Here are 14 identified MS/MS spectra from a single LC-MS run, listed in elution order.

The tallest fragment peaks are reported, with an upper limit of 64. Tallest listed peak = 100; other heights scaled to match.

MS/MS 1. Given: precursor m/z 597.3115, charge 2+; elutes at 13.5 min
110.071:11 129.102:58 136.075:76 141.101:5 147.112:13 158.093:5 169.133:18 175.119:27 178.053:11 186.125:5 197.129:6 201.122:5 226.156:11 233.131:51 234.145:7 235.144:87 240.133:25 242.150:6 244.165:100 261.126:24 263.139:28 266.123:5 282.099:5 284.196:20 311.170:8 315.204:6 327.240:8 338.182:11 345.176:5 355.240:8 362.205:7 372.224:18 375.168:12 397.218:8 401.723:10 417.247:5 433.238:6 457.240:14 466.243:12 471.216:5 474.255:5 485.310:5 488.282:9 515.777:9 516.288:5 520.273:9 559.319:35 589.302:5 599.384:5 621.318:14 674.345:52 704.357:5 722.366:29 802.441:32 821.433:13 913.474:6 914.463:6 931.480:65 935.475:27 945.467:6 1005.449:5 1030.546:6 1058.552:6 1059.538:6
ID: YVEKDAALER (almost certain, 99%)
Error: -0.3 ppm | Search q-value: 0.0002 | Order not shown by the fragments: L8-E9
Ion assignments: a2 = 235.144; Y immonium = 136.075; y8 = 931.480; y6 = 674.345; y5 = 559.319; y7 = 802.441; b2 = 263.139; y1 = 175.119; y8-H2O^2 = 457.240; y8^2 = 466.243; y7^2 = 401.723; y4 = 488.282; b4 = 520.273; y9^2 = 515.777; y9 = 1030.546; y8-NH3 = 914.463; y8-H2O = 913.474; y3 = 417.247; y1-NH3 = 158.093
Probably mixed in: M[Oxidation]LNVTTSAQSK [z=2] - y1 = 147.112; y2 = 234.145; b2 = 261.126; y3 = 362.205; b3 = 375.168; y4 = 433.238; y6 = 621.318; y7 = 722.366; y8 = 821.433; y9 = 935.475

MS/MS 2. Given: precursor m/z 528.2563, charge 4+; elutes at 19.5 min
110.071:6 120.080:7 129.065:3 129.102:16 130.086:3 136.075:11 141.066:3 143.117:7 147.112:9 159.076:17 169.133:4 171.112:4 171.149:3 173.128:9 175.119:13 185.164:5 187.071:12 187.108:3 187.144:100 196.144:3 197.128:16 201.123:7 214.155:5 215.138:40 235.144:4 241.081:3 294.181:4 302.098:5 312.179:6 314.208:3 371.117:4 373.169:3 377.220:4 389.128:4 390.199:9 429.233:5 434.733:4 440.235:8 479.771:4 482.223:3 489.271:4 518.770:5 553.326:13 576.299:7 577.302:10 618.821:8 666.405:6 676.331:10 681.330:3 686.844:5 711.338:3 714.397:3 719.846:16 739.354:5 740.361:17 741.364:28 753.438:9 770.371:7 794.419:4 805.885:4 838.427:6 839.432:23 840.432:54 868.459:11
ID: QIEEATSDYDREKLQER (highly likely, 90%)
Error: -0.6 ppm | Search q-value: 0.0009 | Order not shown by the fragments: Q1-E4, Y9-D10, R11-E16
Ion assignments: y11^2 = 719.846; y1 = 175.119; Y immonium = 136.075; y10^2 = 676.331; y9^2 = 618.821; y12^2 = 770.371; a2 = 214.155; y13^2 = 805.885; y7^2 = 479.771; b4-H2O = 482.223; y11-NH3^2 = 711.338
Probably mixed in: DADSLLQHR [z=2] - b2 = 187.071; b3 = 302.098; y2 = 312.179; b4 = 389.128; y3 = 440.235; y5 = 666.405; y6 = 753.438; y7 = 868.459

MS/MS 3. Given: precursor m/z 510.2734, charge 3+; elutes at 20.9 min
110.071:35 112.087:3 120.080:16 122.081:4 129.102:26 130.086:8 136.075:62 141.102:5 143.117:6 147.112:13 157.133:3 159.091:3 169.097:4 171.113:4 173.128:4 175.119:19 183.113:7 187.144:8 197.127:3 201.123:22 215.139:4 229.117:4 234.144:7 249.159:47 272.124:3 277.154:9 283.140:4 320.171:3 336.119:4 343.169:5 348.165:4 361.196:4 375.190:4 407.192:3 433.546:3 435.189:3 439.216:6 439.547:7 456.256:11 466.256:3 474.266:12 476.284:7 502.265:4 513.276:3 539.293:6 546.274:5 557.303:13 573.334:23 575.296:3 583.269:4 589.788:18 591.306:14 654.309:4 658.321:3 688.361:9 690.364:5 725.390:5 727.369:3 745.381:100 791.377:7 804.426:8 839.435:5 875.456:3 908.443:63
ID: RADITPANVDTVTR (highly likely, 90%)
Error: -1.4 ppm | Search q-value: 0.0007 | Order not shown by the fragments: R1-D3, T11-T13
Ion assignments: y1 = 175.119; y5 = 591.306; b5 = 557.303; b4 = 456.256; y7 = 804.426; y4 = 476.284; b5-H2O = 539.293; b8 = 839.435; b3 = 343.169; b7 = 725.390; y8 = 875.456; R-NH3 immonium = 112.087
Probably mixed in: IYGDVVAER [z=2] - b2 = 277.154; y4 = 474.266; y5 = 573.334; y6 = 688.361; y7 = 745.381; y8 = 908.443

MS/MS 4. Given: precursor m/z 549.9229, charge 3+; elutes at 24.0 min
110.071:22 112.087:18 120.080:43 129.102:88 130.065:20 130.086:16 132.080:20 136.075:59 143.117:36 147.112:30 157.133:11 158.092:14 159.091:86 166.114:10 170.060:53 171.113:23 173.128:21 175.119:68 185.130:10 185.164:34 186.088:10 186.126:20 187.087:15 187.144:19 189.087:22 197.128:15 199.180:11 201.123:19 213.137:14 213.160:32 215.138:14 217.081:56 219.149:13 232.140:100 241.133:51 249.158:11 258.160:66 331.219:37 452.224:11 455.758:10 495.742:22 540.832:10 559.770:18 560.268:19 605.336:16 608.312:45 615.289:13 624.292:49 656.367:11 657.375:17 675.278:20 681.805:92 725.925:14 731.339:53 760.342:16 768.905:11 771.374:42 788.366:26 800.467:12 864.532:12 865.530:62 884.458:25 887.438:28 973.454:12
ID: WVDEQGGVAEMDRR (almost certain, 99%)
Error: -0.1 ppm | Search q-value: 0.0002 | Order not shown by the fragments: G6-D12
Ion assignments: y12^2 = 681.805; W immonium = 159.091; y1 = 175.119; a2 = 258.160; y13^2 = 731.339; y11^2 = 624.292; y2 = 331.219; y9^2 = 495.742; y10^2 M+1 = 560.268; y10^2 = 559.770; R-NH3 immonium = 112.087; y6-NH3 = 760.342; y1-NH3 = 158.092; y11-H2O^2 = 615.289; y9-NH3 = 973.454; y2^2 = 166.114

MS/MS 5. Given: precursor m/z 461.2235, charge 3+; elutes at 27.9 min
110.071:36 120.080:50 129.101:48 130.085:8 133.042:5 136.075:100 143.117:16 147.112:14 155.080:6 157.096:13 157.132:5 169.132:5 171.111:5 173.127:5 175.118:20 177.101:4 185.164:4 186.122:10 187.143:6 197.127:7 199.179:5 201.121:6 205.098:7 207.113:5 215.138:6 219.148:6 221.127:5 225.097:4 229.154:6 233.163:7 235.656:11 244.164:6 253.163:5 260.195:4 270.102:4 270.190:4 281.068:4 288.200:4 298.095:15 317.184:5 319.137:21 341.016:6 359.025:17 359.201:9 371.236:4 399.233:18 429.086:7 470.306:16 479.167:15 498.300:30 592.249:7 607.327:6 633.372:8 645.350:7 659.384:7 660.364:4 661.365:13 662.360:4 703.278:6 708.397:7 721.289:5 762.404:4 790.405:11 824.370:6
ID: KELVYGEDDASR (highly likely, 90%)
Error: -2.5 ppm | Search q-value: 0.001 | Order not shown by the fragments: K1-L3, G6-S11
Ion assignments: Y immonium = 136.075; y1 = 175.118; b4 = 470.306; b4^2 = 235.656; b3^2 = 186.122; b5 = 633.372; b5^2 = 317.184; b3 = 371.236

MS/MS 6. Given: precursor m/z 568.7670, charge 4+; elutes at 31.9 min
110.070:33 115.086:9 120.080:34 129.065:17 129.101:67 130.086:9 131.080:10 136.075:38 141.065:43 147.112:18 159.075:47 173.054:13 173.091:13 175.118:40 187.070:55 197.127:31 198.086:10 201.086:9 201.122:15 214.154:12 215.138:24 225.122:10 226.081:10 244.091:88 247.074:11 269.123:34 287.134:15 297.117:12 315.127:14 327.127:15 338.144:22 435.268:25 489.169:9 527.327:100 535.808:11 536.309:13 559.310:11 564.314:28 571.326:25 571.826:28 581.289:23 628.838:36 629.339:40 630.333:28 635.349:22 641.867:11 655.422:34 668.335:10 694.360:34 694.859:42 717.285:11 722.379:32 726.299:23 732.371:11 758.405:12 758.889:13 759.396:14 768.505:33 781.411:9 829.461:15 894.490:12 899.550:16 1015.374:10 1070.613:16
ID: EAHVYC[Carbamidomethyl]EVHPNDVSAEFIR (highly likely, 90%)
Error: +0.5 ppm | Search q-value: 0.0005 | Order not shown by the fragments: E1-A2, V4-D12, F17-I18
Ion assignments: y1 = 175.118; Y immonium = 136.075; F immonium = 120.080; H immonium = 110.070; y6 = 722.379; y4 = 564.314; y3 = 435.268; b12^2 = 726.299; b3 = 338.144; y5 = 635.349; int PND = 327.127; a2 = 173.091; b2 = 201.086
Probably mixed in: ADGAMDAGNMLKPALAR [z=3] - b2 = 187.070; b3 = 244.091; b4 = 315.127; y5 = 527.327; y6 = 655.422; y7 = 768.505; y8 = 899.550; y10 = 1070.613

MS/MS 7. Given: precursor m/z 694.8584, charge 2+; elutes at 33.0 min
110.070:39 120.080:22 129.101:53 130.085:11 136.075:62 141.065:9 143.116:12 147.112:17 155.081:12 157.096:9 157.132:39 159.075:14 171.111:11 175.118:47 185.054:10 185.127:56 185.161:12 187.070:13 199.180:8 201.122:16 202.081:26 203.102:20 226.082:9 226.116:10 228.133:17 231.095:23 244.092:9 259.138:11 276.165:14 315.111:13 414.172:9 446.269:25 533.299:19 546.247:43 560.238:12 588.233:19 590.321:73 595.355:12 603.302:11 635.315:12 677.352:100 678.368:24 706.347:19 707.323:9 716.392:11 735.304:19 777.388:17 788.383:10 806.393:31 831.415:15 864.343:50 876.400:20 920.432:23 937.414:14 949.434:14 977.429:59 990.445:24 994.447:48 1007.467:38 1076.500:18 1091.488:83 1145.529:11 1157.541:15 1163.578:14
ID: AILPGC[Carbamidomethyl]AAMETVR (almost certain, 98%)
Error: +5.1 ppm | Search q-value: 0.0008 | Order not shown by the fragments: A1-I2, M9-V12
Ion assignments: y10 = 1091.488; b2 = 185.127; y9 = 994.447; y1 = 175.118; y10^2 = 546.247; a2 = 157.132; y6 = 706.347; y7 = 777.388; y8 = 937.414; int PGC[Carbamidomethyl] = 315.111; y5 = 635.315
Probably mixed in: GETYHFELVSNESGSGITR [z=3] - b2 = 187.070; y2 = 276.165; y4 = 446.269; y5 = 533.299; b5 = 588.233; y6 = 590.321; y7 = 677.352; b6 = 735.304; y8 = 806.393; b7 = 864.343; y9 = 920.432; b8 = 977.429; y10 = 1007.467; b9 = 1076.500

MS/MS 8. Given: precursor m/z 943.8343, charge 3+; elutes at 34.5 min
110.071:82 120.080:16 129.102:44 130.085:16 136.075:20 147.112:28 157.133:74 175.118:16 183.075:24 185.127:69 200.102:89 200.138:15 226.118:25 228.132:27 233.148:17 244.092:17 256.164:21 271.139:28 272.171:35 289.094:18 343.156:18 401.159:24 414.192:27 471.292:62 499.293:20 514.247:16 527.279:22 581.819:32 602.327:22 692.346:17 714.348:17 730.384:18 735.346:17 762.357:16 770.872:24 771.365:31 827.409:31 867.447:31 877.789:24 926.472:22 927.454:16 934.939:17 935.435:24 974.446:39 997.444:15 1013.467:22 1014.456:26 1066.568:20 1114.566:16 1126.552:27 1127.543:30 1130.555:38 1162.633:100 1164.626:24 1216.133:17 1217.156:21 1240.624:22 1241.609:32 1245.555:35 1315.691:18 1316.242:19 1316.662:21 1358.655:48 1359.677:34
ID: AQAQGDKLNLSLGFSHPVVHQMPAGVK (highly likely, 90%)
Error: +1.9 ppm | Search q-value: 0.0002 | Order not shown by the fragments: A1-Q2, G5-N9, L10-H16, P17-V19, P23-V26
Ion assignments: y11 = 1162.633; b2 = 200.102; H immonium = 110.071; y5 = 471.292; y1-H2O = 129.102; y11^2 = 581.819; y8 = 867.447; b3 = 271.139; y1 = 147.112; int AGV = 228.132; int PAG = 226.118; b2-NH3 = 183.075; b9 = 926.472; y6 = 602.327; y25^2 = 1315.691; y7 = 730.384; y23^2 = 1216.133; int PVVHQM = 692.346; F immonium = 120.080; b21^2 = 1114.566; y1-NH3 = 130.085

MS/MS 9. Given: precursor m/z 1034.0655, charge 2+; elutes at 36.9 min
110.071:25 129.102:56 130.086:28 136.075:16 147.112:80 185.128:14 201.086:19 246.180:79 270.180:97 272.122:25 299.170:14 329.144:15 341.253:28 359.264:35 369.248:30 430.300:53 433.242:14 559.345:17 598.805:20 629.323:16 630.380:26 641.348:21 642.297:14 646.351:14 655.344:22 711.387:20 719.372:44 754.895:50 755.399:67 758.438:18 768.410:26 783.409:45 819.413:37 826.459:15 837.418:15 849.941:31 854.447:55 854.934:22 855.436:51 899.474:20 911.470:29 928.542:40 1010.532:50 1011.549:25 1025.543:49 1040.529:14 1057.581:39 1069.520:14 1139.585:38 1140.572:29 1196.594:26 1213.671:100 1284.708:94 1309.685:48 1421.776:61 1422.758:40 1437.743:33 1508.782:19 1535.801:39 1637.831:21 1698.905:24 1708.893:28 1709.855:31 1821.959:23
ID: VGIVYNHAGVEGLQAEALVK (almost certain, 99%)
Error: +0.2 ppm | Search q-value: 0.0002 | Order not shown by the fragments: V1-I3
Ion assignments: y12 = 1213.671; b3 = 270.180; y13 = 1284.708; y1 = 147.112; y2 = 246.180; b15^2 M+1 = 755.399; y14 = 1421.776; a2 = 129.102; b8 = 854.447; y4 = 430.300; b10 = 1010.532; b15^2 = 754.895; prec-NH3^2 = 1025.543; b13 = 1309.685; b7 = 783.409; b14^2 = 719.372; y9 = 928.542; y10 = 1057.581; y15 = 1535.801; b11 = 1139.585; b16^2 = 819.413; y3 = 359.264; b14 = 1437.743; y16^2 = 849.941; b4 = 369.248; b9 = 911.470; y1-NH3 = 130.086; y3-H2O = 341.253; y15^2 = 768.410; y6 = 630.380; b12 = 1196.594; int AEA = 272.122; H immonium = 110.071; b18 = 1821.959; b17^2 = 854.934; b13^2 = 655.344; b16 = 1637.831; b12^2 = 598.805; y14^2 = 711.387; y17^2 = 899.474; b15 = 1508.782; int AE = 201.086; y7 = 758.438; y5 = 559.345; Y immonium = 136.075; b6-NH3 = 629.323; int QAE = 329.144; a8 = 826.459; b8-NH3 = 837.418; b6 = 646.351; int GLQ = 299.170; int GIVY = 433.242; int AL = 185.128

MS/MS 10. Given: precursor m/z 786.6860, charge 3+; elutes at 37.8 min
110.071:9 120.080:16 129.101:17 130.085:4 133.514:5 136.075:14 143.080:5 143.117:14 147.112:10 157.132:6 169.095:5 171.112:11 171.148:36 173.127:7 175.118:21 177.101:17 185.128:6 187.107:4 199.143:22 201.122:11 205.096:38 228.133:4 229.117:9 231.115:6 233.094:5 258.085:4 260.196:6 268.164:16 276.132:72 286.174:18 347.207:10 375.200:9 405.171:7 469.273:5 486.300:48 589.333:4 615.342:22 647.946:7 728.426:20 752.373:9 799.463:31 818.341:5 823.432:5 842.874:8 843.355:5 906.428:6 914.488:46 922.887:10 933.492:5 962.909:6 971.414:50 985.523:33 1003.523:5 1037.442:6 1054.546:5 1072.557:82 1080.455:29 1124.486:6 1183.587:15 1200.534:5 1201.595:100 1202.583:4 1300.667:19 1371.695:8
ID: VVSMPC[Carbamidomethyl]ANLFDEQDEEYRR (highly likely, 90%)
Error: -2.3 ppm | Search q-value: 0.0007 | Order not shown by the fragments: A7-D11, E12-R18
Ion assignments: y15^2 = 971.414; a2 = 171.148; y17^2 = 1080.455; b2 = 199.143; y1 = 175.118; b3 = 286.174; F immonium = 120.080; b3-H2O = 268.164; Y immonium = 136.075; y14^2 = 922.887; int NLF = 375.200; y13^2 = 842.874; y8 = 1124.486; y15-NH3^2 = 962.909

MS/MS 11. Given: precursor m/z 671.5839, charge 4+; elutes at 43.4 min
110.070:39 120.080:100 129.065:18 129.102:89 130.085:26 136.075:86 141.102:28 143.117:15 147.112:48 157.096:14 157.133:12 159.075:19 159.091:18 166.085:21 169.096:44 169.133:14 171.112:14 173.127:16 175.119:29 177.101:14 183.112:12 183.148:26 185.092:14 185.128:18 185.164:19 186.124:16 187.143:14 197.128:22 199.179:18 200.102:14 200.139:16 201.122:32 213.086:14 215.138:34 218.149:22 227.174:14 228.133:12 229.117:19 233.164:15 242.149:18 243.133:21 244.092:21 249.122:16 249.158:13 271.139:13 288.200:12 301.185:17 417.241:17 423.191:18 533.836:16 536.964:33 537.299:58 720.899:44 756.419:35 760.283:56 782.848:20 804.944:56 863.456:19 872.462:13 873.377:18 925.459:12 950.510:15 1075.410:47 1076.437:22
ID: TSDHGFDLSDPAVC[Carbamidomethyl]DAVRPLIAQAK (highly likely, 90%)
Error: -0.2 ppm | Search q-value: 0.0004 | Order not shown by the fragments: T1-D7, L8-D10, V13-D15, A16-I21, A22-Q23
Ion assignments: F immonium = 120.080; y1-H2O = 129.102; y15^3 M+1 = 537.299; b7 = 760.283; y15^2 = 804.944; y1 = 147.112; y13^2 = 720.899; H immonium = 110.070; y14^2 = 756.419; y15^3 = 536.964; y2-NH3 = 201.122; y1-NH3 = 130.085; y2 = 218.149; y4 = 417.241; y2-H2O = 200.139; y10^2 = 533.836; int AQA = 271.139

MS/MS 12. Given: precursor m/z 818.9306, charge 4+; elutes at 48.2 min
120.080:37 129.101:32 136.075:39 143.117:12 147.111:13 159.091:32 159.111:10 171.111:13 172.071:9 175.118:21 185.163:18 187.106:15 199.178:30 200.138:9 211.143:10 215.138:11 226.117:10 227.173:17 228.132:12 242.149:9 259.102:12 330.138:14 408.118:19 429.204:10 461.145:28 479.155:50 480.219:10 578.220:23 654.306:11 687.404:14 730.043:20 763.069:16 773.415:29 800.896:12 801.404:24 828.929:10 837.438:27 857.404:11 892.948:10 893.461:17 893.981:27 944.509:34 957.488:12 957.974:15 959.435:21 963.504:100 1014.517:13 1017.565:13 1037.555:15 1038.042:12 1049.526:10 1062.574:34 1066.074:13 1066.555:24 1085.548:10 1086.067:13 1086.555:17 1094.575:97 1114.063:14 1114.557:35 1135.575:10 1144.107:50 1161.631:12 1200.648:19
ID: VSGNAGC[Carbamidomethyl]NLLVGGWTLQGDKLDLSQLGSTRR (highly likely, 90%)
Error: +6.1 ppm | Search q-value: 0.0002 | Order not shown by the fragments: V1-S2, G3-A5, G6-L9, G18-D19, L21-D22, L23-R30
Ion assignments: y20^2 = 1094.575; y21^2 = 1144.107; y17^2 = 944.509; W immonium = 159.091; y14^2 = 773.415; y15^2 = 837.438; y16^2 = 893.981; y1 = 175.118; y20^3 = 730.043; y22^2 = 1200.648; y21^3 = 763.069; y18^2 = 1037.555; b2 = 187.106; int SGNA = 330.138; y12^2 = 687.404; b20^2 = 1014.517; y9 = 1017.565; y19^2 = 1066.074; y20-NH3^2 = 1086.067; int SGN = 259.102; a2 = 159.111; y15-NH3^2 = 828.929; y21-NH3^2 = 1135.575; b5 = 429.204; b11 = 1085.548; b3-H2O = 226.117

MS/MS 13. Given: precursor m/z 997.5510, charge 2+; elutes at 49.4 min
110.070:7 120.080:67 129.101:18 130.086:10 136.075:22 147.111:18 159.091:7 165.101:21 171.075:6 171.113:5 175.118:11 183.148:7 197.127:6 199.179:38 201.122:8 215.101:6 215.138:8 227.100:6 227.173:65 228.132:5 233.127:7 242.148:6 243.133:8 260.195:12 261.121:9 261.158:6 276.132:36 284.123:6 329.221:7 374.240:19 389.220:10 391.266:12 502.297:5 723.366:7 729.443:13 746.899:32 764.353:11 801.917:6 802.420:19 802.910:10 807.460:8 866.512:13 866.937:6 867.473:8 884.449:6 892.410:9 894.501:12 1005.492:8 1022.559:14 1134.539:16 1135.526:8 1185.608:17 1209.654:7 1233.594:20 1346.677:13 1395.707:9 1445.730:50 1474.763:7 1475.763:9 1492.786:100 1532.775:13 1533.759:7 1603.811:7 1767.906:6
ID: ILFQPGEETLHGALEVLK (highly likely, 90%)
Error: -0.5 ppm | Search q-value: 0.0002 | Order not shown by the fragments: P5-H11, G12-V16
Ion assignments: y14 = 1492.786; F immonium = 120.080; b2 = 227.173; a2 = 199.179; int FQ = 276.132; y14^2 = 746.899; b3 = 374.240; y15-NH3^2 = 802.420; y1-H2O = 129.101; y1 = 147.111; y7 = 729.443; y2 = 260.195; y1-NH3 = 130.086; y14-NH3 = 1475.763; int LE = 243.133; int TL = 215.138; y15-NH3 = 1603.811; H immonium = 110.070; int GAL = 242.148; y15-H2O^2 = 801.917; int LF = 261.158; int TL-H2O = 197.127; y16 = 1767.906; int PGE = 284.123; b4 = 502.297
Probably mixed in: VDFTSPYYQSGLSYLVR [z=2] - y1 = 175.118; b2 = 215.101; y7 = 807.460; y8 = 894.501; y9 = 1022.559; y10 = 1185.608; y12 = 1445.730

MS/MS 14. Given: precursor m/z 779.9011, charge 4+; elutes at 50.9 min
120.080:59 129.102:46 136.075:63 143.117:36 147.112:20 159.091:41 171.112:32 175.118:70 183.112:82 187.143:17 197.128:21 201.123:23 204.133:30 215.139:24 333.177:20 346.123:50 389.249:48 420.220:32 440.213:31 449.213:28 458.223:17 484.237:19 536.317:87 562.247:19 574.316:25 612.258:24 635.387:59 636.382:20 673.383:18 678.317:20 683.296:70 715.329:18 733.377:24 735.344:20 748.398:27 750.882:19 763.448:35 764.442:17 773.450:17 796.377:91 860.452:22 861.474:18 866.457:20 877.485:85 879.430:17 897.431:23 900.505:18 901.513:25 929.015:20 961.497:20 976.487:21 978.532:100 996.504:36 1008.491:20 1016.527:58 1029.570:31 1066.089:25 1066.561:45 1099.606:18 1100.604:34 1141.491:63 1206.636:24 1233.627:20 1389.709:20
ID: VSGNAGC[Carbamidomethyl]NLLVGGWTLQGDKLDLSQLGSTR (highly likely, 90%)
Error: +1.0 ppm | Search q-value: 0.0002 | Order not shown by the fragments: V1-S2, G3-V11, G12-W14, T15-Q17, G18-L21, S24-L26, G27-T29
Ion assignments: y1 = 175.118; y19^2 = 1016.527; W immonium = 159.091; y4 = 420.220; y7 = 748.398; y28^4 = 733.377; y9 = 976.487; y16^2 = 866.457; y13 = 1389.709; y14-NH3^2 = 750.882; y8 = 861.474

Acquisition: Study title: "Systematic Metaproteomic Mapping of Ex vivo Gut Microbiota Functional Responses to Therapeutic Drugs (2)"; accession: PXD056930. Ex vivo fecal microbiota cultured with drugs; proteins trypsin-digested; label-free nanoLC-MS/MS on C18 tip column, 1 h gradient, Orbitrap Exploris 480, DDA top-15 HCD. Recorded for this sample: organism: human gut metagenome; material: feces (ex vivo cultured gut microbiota). Enzymatic digestion was performed using trypsin. Mass spectrometer Orbitrap Exploris 480, fragmentation HCD.